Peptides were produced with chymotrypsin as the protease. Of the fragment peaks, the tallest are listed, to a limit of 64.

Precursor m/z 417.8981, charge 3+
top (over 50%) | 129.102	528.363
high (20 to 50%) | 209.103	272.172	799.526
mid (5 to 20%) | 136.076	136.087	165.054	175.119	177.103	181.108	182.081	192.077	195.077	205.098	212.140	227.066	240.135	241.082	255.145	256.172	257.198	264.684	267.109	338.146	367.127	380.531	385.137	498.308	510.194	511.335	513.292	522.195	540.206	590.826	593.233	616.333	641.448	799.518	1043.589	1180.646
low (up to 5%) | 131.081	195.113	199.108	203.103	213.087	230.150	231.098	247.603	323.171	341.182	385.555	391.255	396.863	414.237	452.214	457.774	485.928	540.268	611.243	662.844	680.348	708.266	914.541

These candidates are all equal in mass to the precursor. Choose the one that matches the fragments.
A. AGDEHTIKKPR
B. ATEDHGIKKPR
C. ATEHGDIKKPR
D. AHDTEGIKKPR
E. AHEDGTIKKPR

E

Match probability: 99%
Annotated peaks: {"528.363": "y_4", "272.172": "y_2", "209.103": "b_2", "175.119": "y_1", "513.292": "y_9-H2O++", "181.108": "a_2", "1180.646": "y_10", "267.109": "internal HE", "1043.589": "y_9", "264.684": "y_4++", "338.146": "b_3", "641.448": "y_5", "255.145": "y_2-NH3", "593.233": "b_6-H2O", "799.518": "y_7", "257.198": "internal KK", "511.335": "y_4-NH3", "256.172": "y_4-NH3++", "510.194": "b_5", "590.826": "y_10++", "391.255": "y_7-H2O++", "457.774": "y_8++", "611.243": "b_6", "914.541": "y_8"}